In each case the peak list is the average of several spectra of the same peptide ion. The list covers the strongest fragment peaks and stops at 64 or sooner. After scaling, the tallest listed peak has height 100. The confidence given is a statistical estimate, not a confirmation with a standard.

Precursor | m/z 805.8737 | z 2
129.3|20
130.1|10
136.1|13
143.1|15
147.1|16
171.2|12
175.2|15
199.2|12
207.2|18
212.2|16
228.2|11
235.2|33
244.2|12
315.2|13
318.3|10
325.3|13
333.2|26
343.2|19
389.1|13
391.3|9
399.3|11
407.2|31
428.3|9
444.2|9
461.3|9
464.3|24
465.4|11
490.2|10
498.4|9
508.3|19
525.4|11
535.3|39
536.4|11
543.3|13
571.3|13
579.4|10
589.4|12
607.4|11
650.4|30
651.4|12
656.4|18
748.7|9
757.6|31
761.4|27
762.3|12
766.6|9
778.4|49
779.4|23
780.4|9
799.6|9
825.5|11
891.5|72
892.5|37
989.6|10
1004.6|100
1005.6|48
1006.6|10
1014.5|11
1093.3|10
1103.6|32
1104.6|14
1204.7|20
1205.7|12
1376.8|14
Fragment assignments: y1 +K (147.1); y3 +GE (333.2); y4 +M (464.3); y5 +A (535.3); y6 +D (650.4); y7 +Q (778.4); y8 +I (891.5); y9 +L (1004.6); y10 +V (1103.6); y11 +T (1204.7); y13 +GD (1376.8); b2 +M(+15.99)S (235.2); b4 +GD (407.2); b5 +T (508.3); b6 +V (607.4); y3-H2O (315.2); y7-NH3 (761.4); b4-H2O (389.1); b5-H2O (490.2); b6-H2O (589.4); a2 (207.2); a6 (579.4); y5+i (536.4); y6+i (651.4); y7-NH3+i (762.3); y7+i (779.4); y8+i (892.5); y9+i (1005.6); y10+i (1104.6); y11+i (1205.7)
Leading candidate: M(+15.99)SGDTVLIQDAMGEK
ID confidence: 99%
Modified residues: oxidation on M1; Formula: C65H111N17O26S2; Calculated monoisotopic mass: 1609.7328 Da; Intensity explained: 65%; Bond coverage: 11 of 14

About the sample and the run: The sample material stems from Zea mays. The technique used to fragment the peptides was HCD. Expect fragment mass errors of up to 0.5 m/z.